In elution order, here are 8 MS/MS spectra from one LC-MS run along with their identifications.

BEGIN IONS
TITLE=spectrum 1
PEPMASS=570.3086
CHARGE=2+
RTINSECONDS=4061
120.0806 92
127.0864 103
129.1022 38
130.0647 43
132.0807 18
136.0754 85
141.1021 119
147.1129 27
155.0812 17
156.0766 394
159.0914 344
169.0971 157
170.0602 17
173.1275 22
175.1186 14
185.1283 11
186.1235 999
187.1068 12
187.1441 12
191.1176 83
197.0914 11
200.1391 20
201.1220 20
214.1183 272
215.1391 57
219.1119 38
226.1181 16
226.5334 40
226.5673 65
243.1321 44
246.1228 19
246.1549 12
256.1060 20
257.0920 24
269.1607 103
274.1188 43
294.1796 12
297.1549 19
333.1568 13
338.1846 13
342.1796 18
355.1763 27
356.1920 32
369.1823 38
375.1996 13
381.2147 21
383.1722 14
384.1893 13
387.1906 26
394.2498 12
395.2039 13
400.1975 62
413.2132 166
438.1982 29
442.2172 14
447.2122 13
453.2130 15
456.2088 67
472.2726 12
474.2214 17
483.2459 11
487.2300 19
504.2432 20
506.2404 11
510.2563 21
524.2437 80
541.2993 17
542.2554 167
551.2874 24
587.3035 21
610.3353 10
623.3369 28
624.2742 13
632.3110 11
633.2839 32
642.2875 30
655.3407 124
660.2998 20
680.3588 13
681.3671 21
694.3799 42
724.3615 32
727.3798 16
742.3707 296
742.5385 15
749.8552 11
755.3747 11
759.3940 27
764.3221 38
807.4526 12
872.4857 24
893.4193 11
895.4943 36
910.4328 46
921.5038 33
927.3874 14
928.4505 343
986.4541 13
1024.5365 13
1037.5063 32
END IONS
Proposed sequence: AFNLALEYAK
How sure: 0.90
Calculated monoisotopic mass: 1138.6023 Da | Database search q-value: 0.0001 | Taxon: Fervidobacterium pennivorans
Fragment assignments:
120.08	immonium F
129.10	y1-H2O
136.08	immonium Y
147.11	y1
191.12	a2
200.14	y2-H2O
201.12	y2-NH3
219.11	b2
333.16	b3
381.21	y3
510.26	y4
623.34	y5
694.38	y6
742.37	b7-NH3
759.39	b7
807.45	y7
921.50	y8

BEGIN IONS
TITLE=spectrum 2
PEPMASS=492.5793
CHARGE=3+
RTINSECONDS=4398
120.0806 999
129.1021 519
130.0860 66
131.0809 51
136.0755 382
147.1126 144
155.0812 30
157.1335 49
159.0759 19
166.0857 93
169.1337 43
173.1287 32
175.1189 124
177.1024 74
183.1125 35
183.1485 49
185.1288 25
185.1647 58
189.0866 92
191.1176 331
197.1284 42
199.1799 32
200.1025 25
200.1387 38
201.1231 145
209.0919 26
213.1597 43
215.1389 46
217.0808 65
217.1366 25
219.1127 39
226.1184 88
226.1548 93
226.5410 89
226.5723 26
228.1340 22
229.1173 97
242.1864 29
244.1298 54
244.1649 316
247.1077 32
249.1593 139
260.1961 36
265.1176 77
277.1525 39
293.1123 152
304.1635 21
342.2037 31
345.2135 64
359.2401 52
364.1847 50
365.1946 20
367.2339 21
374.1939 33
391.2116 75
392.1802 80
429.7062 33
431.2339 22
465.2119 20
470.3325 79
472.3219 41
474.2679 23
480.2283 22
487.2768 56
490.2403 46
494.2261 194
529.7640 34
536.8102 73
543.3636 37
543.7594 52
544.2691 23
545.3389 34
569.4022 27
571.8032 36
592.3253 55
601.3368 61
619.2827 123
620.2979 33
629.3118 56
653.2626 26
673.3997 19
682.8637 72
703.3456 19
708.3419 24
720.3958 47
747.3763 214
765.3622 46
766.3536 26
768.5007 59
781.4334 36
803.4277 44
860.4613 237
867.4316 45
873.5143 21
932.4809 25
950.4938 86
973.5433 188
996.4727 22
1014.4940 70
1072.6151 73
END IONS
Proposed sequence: AFDKFM[Oxidation]DLFTPK
How sure: 0.99
Calculated monoisotopic mass: 1474.7166 Da | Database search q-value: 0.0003 | Taxon: Fervidobacterium pennivorans
Fragment assignments:
120.08	immonium F
129.10	y1-H2O
130.09	y1-NH3
147.11	y1
191.12	a2
219.11	b2
226.15	y2-H2O
244.16	y2
345.21	y3
474.27	y4-H2O
571.80	y9++
629.31	y10++
720.40	y6
803.43	y7-CH4SO
867.43	y7
950.49	y8-CH4SO
996.47	y8-H2O
1014.49	y8

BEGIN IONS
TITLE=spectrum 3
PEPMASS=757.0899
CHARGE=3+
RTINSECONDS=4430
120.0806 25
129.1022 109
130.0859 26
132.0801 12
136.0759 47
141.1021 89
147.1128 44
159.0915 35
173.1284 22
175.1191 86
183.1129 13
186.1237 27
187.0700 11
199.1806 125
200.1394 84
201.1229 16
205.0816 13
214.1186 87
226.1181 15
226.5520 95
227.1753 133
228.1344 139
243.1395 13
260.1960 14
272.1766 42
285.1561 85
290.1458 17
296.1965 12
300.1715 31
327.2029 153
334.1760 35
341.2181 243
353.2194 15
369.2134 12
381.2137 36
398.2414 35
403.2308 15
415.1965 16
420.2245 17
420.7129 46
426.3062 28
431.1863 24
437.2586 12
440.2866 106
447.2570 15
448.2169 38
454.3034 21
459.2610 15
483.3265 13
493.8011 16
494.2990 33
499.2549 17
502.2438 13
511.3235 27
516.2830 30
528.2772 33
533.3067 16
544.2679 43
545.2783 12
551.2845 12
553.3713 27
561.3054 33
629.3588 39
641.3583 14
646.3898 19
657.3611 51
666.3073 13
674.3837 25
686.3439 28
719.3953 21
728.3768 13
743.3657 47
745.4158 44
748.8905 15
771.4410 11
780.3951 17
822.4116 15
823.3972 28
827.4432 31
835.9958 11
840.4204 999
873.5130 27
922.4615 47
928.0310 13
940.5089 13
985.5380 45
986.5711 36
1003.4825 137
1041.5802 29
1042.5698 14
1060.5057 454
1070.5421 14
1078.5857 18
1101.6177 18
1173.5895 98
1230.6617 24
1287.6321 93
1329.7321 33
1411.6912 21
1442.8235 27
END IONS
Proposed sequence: IWDANKVIVEDLKNNGSLIK
How sure: 0.90
Calculated monoisotopic mass: 2268.2478 Da | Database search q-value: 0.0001 | Taxon: Fervidobacterium pennivorans
Fragment assignments:
129.10	y1-H2O
130.09	y1-NH3
147.11	y1
159.09	immonium W
260.20	y2
272.18	a2
300.17	b2
415.20	b3
437.26	y8++
493.80	y9++
719.40	y19+++
728.38	b6
745.42	y7
771.44	y14++
827.44	b7
873.51	y8
928.03	y17++
940.51	b8
985.54	y18++
1078.59	y19++
1101.62	y10
1230.66	y11
1329.73	y12
1442.82	y13
Probably mixed in: LLNLGYPGGPEIDR, 2+, precursor 757.40. Ions: y1 175.12, b2 227.18, y2 290.15, b3 341.22, y3 403.23, b4 454.30, b5 511.32, b6 674.38, y6 686.34, y7 743.37, y8 840.42, y9 1003.48, y10 1060.51, y11 1173.59, y12 1287.63

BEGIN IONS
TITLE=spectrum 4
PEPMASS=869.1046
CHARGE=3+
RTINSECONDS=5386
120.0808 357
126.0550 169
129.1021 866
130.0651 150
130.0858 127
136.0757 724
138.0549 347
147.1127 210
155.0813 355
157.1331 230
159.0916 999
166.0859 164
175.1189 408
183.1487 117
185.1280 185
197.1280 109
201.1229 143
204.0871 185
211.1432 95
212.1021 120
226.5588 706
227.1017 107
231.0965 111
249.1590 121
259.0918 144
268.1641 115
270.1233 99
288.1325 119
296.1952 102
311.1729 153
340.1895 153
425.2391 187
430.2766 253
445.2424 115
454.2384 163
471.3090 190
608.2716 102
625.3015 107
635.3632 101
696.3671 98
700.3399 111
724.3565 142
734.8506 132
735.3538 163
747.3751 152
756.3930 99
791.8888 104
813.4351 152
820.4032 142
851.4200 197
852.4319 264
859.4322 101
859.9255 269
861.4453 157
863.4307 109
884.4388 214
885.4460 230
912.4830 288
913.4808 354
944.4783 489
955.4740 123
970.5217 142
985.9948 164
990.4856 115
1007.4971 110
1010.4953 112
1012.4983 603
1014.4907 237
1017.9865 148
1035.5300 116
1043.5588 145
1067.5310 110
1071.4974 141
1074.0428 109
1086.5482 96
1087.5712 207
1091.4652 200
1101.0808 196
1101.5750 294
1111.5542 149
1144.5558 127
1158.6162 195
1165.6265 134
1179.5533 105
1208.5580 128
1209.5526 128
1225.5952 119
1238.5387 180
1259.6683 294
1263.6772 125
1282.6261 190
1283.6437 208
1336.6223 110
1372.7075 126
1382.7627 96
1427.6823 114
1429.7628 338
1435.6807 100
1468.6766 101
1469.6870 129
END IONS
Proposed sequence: LAWTVM[Oxidation]PELLVQHGINC[Carbamidomethyl]M[Oxidation]FSVK
How sure: 0.90
Calculated monoisotopic mass: 2604.2903 Da | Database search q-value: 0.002 | Taxon: Fervidobacterium pennivorans
Fragment assignments:
120.08	immonium F
129.10	y1-H2O
130.09	y1-NH3
147.11	y1
157.13	a2
159.09	immonium W
185.13	b2
340.19	int(PEL)
454.24	b4-H2O
700.34	b6-H2O
863.43	p-NH3+++
912.48	y16-CH4SO++
944.48	y16++
985.99	y17-CH4SO++
1007.50	y9-CH4SO
1014.49	y8
1017.99	y17++
1035.53	y18-CH4SO++
1067.53	y18++
1071.50	y9
1144.56	y10-CH4SO
1208.56	y10
1209.55	y10 M+1
1336.62	y11
1435.68	y12

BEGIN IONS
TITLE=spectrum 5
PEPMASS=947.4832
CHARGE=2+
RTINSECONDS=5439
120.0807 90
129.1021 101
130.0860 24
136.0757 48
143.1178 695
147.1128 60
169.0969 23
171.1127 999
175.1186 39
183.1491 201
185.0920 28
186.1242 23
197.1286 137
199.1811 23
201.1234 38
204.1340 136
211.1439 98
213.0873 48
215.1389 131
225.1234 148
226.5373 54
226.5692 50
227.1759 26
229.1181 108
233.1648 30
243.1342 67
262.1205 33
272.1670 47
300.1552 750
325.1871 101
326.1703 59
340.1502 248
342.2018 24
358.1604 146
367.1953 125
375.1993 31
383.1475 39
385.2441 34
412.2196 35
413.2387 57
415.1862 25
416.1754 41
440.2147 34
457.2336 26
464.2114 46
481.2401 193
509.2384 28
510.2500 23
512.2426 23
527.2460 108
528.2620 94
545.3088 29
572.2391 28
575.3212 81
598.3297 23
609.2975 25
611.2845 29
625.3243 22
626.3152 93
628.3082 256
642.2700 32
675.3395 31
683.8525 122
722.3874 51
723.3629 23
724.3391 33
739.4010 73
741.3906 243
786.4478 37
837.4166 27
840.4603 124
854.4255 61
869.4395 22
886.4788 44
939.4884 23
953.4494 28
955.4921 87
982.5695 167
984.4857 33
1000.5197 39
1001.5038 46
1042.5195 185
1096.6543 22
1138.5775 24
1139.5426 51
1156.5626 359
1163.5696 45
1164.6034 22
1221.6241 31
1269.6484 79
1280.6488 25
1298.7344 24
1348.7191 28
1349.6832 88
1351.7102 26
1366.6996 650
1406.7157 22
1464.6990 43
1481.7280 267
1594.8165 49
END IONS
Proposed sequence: AVEIDPINSDVLFNYGK
How sure: 0.99
Calculated monoisotopic mass: 1892.9520 Da | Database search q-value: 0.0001 | Taxon: Fervidobacterium pennivorans
Fragment assignments:
120.08	immonium F
129.10	y1-H2O
130.09	y1-NH3
136.08	immonium Y
143.12	a2
147.11	y1
171.11	b2
183.15	int(PI-CO)
185.09	int(DP-CO)
186.12	y2-H2O
201.12	int(VE-CO)
204.13	y2
211.14	int(PI)
213.09	int(DP)
215.14	int(EI-CO)
225.12	int(EI-H2O)
229.12	int(VE)
243.13	int(EI)
262.12	int(FN)
300.16	b3
325.19	int(PIN)
326.17	int(IDP)
340.15	int(EID-H2O)
342.20	int(VEI)
358.16	int(EID)
367.20	y3
375.20	int(LFN)
385.24	a4
412.22	int(PINS)
413.24	b4
416.18	int(NSDV)
440.21	int(DPIN)
464.21	y4-NH3
481.24	y4
510.25	b5-H2O
527.25	int(PINSD)
528.26	b5
611.28	y5-NH3
625.32	b6
626.32	y11-H2O++
628.31	y5
675.34	y12-NH3++
683.85	y12++
741.39	y6
840.46	y7
955.49	y8
1042.52	y9
1139.54	y10-NH3
1156.56	y10
1269.65	y11
1349.68	y12-NH3
1366.70	y12
1464.70	y13-NH3
1481.73	y13
1594.82	y14

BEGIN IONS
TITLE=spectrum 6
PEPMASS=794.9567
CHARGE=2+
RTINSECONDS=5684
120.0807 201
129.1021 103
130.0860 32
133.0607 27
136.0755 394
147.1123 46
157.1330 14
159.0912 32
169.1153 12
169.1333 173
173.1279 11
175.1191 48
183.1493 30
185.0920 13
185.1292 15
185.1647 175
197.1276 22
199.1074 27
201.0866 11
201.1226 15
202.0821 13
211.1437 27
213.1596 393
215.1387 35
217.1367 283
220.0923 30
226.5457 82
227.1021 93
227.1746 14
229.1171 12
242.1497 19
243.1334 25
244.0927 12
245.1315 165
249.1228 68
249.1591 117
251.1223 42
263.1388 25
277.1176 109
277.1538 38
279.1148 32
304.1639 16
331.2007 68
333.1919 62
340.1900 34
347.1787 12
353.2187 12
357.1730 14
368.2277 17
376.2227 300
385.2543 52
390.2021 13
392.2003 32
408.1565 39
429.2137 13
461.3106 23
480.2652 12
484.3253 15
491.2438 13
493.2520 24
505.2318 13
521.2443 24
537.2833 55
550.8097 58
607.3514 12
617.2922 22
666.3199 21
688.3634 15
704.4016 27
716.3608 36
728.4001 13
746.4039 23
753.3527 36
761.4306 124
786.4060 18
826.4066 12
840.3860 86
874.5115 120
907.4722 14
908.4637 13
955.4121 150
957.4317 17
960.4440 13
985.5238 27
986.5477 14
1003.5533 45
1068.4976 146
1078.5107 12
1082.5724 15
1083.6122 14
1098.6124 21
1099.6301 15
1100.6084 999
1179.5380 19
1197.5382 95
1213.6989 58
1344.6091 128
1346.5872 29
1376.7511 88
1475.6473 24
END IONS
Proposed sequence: LVYIPELGGYVPLR
How sure: 0.99
Calculated monoisotopic mass: 1587.9025 Da | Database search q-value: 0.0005 | Taxon: Fervidobacterium pennivorans
Fragment assignments:
136.08	immonium Y
169.13	int(VP-CO)
175.12	y1
183.15	int(IP-CO)
185.16	a2
197.13	int(VP)
199.11	int(PE-CO)
211.14	int(IP)
213.16	b2
215.14	int(EL-CO)
227.10	int(PE)
243.13	int(EL)
249.16	int(YI-CO)
263.14	int(VY)
277.15	int(YI)
368.23	y3-NH3
376.22	b3
385.25	y3
484.33	y4
550.81	y10++
607.35	y11++
617.29	int(PELGGY)
704.40	y6
761.43	y7
874.51	y8
1003.55	y9
1100.61	y10
1213.70	y11
1376.75	y12
Probably mixed in: IMFEIDSSEGFWK, 2+, precursor 794.87. Ions: y1 147.11, b2 245.13, y2 333.19, b3 392.20, b4 521.24, y4 537.28, y5 666.32, y6 753.35, y7 840.39, y8 955.41, y9 1068.50, y10 1197.54, y11 1344.61, y12 1475.65

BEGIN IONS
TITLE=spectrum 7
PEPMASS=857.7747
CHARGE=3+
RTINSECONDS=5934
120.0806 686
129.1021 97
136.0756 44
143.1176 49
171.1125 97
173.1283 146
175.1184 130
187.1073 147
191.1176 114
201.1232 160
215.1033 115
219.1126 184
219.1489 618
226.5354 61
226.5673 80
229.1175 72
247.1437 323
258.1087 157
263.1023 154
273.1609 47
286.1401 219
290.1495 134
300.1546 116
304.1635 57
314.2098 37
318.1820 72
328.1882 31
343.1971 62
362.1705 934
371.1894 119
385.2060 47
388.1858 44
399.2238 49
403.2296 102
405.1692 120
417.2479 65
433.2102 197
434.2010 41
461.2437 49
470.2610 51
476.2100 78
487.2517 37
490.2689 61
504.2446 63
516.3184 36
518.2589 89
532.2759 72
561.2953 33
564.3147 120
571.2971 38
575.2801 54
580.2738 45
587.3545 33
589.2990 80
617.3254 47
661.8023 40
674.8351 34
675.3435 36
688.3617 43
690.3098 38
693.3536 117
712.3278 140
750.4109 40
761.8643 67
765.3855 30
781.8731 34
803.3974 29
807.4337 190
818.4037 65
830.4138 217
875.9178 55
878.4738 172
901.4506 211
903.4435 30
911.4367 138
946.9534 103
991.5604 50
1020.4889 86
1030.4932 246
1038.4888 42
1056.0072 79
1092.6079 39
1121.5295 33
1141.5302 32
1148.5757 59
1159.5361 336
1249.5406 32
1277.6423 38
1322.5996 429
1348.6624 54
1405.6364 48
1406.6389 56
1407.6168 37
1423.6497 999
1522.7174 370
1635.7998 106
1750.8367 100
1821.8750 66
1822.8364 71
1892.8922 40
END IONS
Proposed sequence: SILEGDPHSIVEAMTIAGYAIGAQK
How sure: 0.90
Calculated monoisotopic mass: 2570.3050 Da | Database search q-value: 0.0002 | Taxon: Fervidobacterium pennivorans
Fragment assignments:
129.10	y1-H2O
136.08	immonium Y
173.13	a2
201.12	b2
314.21	b3
403.23	y4
516.32	y5
587.35	y6
674.84	b13++
750.41	y7
781.87	b15-H2O++
807.43	y8
878.47	y9
991.56	y10
1092.61	y11
1148.58	b11
1277.64	b12
1348.66	b13
1821.88	b18

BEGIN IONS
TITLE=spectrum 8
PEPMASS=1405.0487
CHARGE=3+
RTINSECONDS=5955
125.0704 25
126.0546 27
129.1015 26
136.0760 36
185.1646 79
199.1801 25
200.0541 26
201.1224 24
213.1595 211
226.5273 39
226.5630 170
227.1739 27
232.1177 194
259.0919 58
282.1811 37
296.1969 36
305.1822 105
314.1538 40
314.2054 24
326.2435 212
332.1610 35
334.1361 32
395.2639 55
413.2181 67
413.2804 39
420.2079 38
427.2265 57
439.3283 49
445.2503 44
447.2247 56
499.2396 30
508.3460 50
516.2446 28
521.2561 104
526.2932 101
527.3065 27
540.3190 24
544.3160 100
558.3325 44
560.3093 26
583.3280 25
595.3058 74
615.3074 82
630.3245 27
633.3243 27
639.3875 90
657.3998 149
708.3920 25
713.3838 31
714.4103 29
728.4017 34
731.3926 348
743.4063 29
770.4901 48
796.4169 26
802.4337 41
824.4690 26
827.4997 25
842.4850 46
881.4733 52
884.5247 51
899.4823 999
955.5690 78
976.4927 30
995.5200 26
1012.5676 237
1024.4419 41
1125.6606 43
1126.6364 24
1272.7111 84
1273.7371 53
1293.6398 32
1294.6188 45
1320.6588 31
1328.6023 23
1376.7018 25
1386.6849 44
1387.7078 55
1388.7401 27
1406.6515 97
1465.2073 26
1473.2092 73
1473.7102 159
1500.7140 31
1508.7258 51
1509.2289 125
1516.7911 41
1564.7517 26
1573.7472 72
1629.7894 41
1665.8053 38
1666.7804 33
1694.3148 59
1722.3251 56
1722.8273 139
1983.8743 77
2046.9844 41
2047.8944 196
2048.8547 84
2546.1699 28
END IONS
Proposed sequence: IVLLSMLGGALEAPFDTSRPQQQEDEDFIIPAPITDGTK
How sure: 0.99
Calculated monoisotopic mass: 4212.1300 Da | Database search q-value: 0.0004 | Taxon: Fervidobacterium pennivorans
Fragment assignments:
129.10	y1-H2O
185.16	a2
199.18	int(LL-CO)
201.12	int(LS)
213.16	b2
227.17	int(LL)
282.18	int(IPA)
296.20	int(LLS-H2O)
305.18	y3
314.15	int(LSM-H2O)
314.21	int(LLS)
326.24	b3
332.16	int(LSM)
395.26	int(IIPA)
420.21	y4
439.33	b4
445.25	int(LLSM)
508.35	b5-H2O
521.26	y5
595.31	int(PAPITD)
639.39	b6-H2O
657.40	b6
713.38	y7-H2O
731.39	y7
770.49	b7
802.43	y8
827.50	b8
881.47	y9-H2O
884.52	b9
899.48	y9
955.57	b10
1012.57	y10
1125.66	y11
1272.71	y12
1293.64	y23++
1473.21	y26++
1473.71	y26++ M+1
1508.73	y27++
1509.23	y27++ M+1
1516.79	y14
1564.75	y28-NH3++
1629.79	y29++
1722.33	y32++
1722.83	y32++ M+1

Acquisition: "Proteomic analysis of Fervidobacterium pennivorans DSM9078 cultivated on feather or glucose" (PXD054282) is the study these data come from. Origin (species): Fervidobacterium pennivorans DSM 9078. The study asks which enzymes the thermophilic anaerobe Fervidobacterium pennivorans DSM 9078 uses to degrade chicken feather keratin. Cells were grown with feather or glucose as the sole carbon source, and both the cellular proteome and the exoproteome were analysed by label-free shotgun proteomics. The sample: strain: DSM 9078; genome: CP003260. Enzyme used for proteolysis: trypsin. Instrument used: Orbitrap Exploris 480.